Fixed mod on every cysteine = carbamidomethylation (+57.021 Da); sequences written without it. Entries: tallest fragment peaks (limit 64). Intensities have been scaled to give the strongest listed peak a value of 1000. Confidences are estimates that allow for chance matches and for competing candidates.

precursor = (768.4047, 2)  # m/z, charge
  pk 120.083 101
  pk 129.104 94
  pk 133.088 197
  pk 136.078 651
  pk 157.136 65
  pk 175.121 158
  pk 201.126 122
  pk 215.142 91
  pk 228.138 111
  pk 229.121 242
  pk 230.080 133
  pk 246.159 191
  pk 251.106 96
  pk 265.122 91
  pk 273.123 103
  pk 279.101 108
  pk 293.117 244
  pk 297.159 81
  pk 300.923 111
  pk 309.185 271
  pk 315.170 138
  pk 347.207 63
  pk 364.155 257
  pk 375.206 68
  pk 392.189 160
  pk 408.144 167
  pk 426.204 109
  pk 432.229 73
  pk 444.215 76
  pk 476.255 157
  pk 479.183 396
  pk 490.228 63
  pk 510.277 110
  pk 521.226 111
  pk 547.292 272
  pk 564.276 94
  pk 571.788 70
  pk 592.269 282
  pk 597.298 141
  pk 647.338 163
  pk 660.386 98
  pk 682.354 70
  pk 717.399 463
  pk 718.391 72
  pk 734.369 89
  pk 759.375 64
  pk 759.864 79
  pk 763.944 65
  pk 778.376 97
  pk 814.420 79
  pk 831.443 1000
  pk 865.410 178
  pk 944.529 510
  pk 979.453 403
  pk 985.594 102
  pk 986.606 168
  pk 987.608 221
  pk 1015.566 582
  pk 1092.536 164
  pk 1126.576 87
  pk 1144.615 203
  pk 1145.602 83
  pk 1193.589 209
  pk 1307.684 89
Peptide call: IDYEAINGLATEAR, 0.90
PTMs: none | Molecular formula: C66H106N18O24 | Explained intensity: 61% | Bonds covered: 11 of 13 | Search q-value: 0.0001 | Neutral mass: 1534.795 Da | Order taken from the database: I1-D2, G8-L9
Marked peaks: 175.121 -> y1, 246.159 -> y2, 375.206 -> y3, 476.255 -> y4, 547.292 -> y5, 717.399 -> y7, 831.443 -> y8, 944.529 -> y9, 1015.566 -> y10, 1144.615 -> y11, 1307.684 -> y12, 229.121 -> b2, 392.189 -> b3, 521.226 -> b4, 592.269 -> b5, 814.420 -> y8-NH3, 201.126 -> a2, 564.276 -> a5, 228.138 -> internal IN, 251.106 -> internal DY-CO, 265.122 -> internal YE-CO, 279.101 -> internal DY, 293.117 -> internal YE, 364.155 -> internal YEA, 408.144 -> internal DYE, 479.183 -> internal DYEA, 136.078 -> Imm-Y

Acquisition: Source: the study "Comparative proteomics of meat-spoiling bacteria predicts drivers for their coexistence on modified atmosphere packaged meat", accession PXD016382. Sample details: material: bacterial cells; medium: meat simulation medium; time: exponential growth phase. Enzymatic digestion was performed using trypsin. Fragmentation: HCD; instrument: Q Exactive HF-X.